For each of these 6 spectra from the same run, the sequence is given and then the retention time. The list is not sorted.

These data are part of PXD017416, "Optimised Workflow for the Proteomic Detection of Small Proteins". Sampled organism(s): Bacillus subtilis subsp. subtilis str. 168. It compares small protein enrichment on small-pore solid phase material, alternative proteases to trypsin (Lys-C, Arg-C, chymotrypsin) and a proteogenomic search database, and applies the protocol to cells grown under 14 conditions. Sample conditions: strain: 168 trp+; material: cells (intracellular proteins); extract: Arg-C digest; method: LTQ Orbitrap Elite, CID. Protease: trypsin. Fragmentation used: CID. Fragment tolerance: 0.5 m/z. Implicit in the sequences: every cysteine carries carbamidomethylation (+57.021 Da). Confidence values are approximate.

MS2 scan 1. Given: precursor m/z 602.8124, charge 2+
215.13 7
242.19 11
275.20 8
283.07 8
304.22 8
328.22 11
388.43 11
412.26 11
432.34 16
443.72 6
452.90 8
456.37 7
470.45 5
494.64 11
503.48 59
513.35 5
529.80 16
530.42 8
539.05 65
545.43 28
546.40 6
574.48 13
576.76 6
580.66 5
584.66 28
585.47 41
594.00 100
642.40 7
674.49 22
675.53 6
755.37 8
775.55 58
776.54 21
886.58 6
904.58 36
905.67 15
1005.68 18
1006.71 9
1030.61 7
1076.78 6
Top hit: GAATETELKER (prob. 0.99)
Peaks accounted for: 304.22 -> y2, 388.43 -> y6++, 412.26 -> b5-H2O, 432.34 -> y3, 452.90 -> y7++, 503.48 -> y8++, 513.35 -> b6-H2O, 539.05 -> y9++, 545.43 -> y4, 546.40 -> y4 13C, 574.48 -> y10++, 594.00 -> p-H2O++, 642.40 -> b7-H2O, 674.49 -> y5, 675.53 -> y5 13C, 755.37 -> b8-H2O, 775.55 -> y6, 776.54 -> y6 13C, 886.58 -> y7-H2O, 904.58 -> y7, 905.67 -> y7 13C, 1005.68 -> y8, 1006.71 -> y8 13C, 1030.61 -> b10, 1076.78 -> y9
Elution time: 11.4 minutes

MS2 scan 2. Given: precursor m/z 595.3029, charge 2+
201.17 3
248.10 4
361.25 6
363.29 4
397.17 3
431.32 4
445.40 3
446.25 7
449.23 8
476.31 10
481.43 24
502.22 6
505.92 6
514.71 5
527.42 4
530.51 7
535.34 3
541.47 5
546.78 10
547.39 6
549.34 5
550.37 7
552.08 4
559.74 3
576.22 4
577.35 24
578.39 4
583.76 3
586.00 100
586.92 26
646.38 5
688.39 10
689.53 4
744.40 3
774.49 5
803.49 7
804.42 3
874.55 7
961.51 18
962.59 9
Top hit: PMSADNKTLGR (prob. 0.99)
Peaks accounted for: 201.17 -> a2, 446.25 -> y4, 481.43 -> y9++, 502.22 -> b5, 546.78 -> y10++, 586.00 -> p-H2O++, 688.39 -> y6, 689.53 -> y6 13C, 744.40 -> b7, 803.49 -> y7, 804.42 -> y7 13C, 874.55 -> y8, 961.51 -> y9, 962.59 -> y9 13C
Elution time: 12.4 minutes

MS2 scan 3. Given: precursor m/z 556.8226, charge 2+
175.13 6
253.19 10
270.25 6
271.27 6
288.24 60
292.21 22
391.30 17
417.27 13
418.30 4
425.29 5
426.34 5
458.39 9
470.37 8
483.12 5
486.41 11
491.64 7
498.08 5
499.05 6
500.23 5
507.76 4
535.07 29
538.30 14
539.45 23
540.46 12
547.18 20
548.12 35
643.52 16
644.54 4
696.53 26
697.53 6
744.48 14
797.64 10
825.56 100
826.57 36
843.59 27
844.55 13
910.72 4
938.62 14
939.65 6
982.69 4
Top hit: IRVTPEELR (prob. 0.99)
Peaks accounted for: 175.13 -> y1, 253.19 -> b2-NH3, 288.24 -> y2, 417.27 -> y3, 418.30 -> y3 13C, 470.37 -> b4, 539.45 -> a5, 548.12 -> p-H2O++, 643.52 -> y5, 644.54 -> y5 13C, 696.53 -> b6, 697.53 -> b6 13C, 744.48 -> y6, 825.56 -> b7, 826.57 -> b7 13C, 843.59 -> y7, 844.55 -> y7 13C, 938.62 -> b8, 939.65 -> b8 13C, 982.69 -> y8-NH3
Elution time: 21.4 minutes

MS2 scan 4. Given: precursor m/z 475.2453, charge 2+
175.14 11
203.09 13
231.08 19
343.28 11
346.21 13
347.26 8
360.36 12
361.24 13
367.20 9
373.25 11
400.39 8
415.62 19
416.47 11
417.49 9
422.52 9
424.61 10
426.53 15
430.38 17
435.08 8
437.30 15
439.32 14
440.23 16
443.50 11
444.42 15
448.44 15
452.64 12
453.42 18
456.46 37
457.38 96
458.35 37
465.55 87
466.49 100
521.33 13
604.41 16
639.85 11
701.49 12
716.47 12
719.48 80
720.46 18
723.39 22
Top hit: TEDEKISK (prob. 0.98)
Peaks accounted for: 203.09 -> a2, 231.08 -> b2, 346.21 -> b3, 360.36 -> y6++, 466.49 -> p-H2O++, 604.41 -> y5, 716.47 -> b6, 719.48 -> y6, 720.46 -> y6 13C
Elution time: 7.6 minutes

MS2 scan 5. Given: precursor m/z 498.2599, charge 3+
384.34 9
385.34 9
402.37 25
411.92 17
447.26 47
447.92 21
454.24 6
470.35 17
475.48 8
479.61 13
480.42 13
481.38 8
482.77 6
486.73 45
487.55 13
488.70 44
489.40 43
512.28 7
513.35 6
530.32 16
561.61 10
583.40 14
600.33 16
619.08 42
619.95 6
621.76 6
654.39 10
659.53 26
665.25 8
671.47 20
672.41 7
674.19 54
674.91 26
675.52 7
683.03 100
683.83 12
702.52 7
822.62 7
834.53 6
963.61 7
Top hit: KQDVEAYEKPASK (prob. 0.99)
Peaks accounted for: 384.34 -> y4-H2O, 385.34 -> y4-NH3, 402.37 -> y4, 411.92 -> y7++, 447.26 -> y8++, 530.32 -> y5, 561.61 -> y10++, 583.40 -> b5-NH3, 600.33 -> b5, 619.08 -> y11++, 654.39 -> b6-NH3, 659.53 -> y6, 671.47 -> b6, 672.41 -> b6 13C, 674.19 -> b12++, 683.03 -> y12++, 822.62 -> y7, 834.53 -> b7, 963.61 -> b8
Elution time: 11.3 minutes

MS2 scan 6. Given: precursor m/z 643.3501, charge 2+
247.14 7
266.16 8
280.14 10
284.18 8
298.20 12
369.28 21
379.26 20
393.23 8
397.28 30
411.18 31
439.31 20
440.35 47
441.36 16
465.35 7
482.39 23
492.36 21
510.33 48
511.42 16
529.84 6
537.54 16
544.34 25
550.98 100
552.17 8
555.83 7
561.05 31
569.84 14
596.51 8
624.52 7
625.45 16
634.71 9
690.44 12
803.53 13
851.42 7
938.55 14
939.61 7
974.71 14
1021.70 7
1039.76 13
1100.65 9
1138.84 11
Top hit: ANPSLLDKVTVE (prob. 0.99)
Peaks accounted for: 247.14 -> y2, 266.16 -> b3-NH3, 465.35 -> b5-H2O, 550.98 -> y10++, 561.05 -> b11-H2O++, 596.51 -> b6, 634.71 -> p-H2O++, 690.44 -> y6, 803.53 -> y7, 938.55 -> b9, 939.61 -> b9 13C, 1021.70 -> b10-H2O, 1039.76 -> b10, 1100.65 -> y10, 1138.84 -> b11
Elution time: 36.6 minutes